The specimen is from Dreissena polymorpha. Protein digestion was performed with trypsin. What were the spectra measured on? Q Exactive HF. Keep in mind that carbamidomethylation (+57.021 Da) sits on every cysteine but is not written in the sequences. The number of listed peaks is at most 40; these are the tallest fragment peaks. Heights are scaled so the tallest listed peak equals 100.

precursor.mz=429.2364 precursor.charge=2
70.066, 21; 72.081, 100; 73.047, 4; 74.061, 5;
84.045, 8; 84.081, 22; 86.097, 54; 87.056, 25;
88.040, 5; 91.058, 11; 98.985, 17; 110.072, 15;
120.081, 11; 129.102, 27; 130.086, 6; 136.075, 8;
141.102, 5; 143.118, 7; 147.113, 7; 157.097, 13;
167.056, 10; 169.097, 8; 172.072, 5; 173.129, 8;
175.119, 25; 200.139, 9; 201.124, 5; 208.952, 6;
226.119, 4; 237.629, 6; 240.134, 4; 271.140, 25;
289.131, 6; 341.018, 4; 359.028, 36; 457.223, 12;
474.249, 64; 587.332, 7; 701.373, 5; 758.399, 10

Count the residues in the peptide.
8 residues.

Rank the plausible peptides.
- VGNLPAMR (0.99)

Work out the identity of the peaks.
- y1 +R, 175.119
- y4 +PAM, 474.249
- y4²⁺, 237.629
- y5 +L, 587.332
- y6 +N, 701.373
- y7 +G, 758.399
- b2 +VG, 157.097
- b3 +N, 271.140
- y2-NH3, 289.131
- y4-NH3, 457.223
- a2, 129.102
- internal PA-CO, 141.102
- internal PA, 169.097
- internal GN, 172.072
- imm(P), 70.066
- imm(V), 72.081
- imm(L/I), 86.097
- imm(N), 87.056

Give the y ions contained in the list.
y1, y4, y5, y6 and y7.

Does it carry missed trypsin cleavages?
Zero missed sites.

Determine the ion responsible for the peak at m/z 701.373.
The ion observed at m/z 701.373 is y6. It represents the last 6 residues (NLPAMR), charge 1+.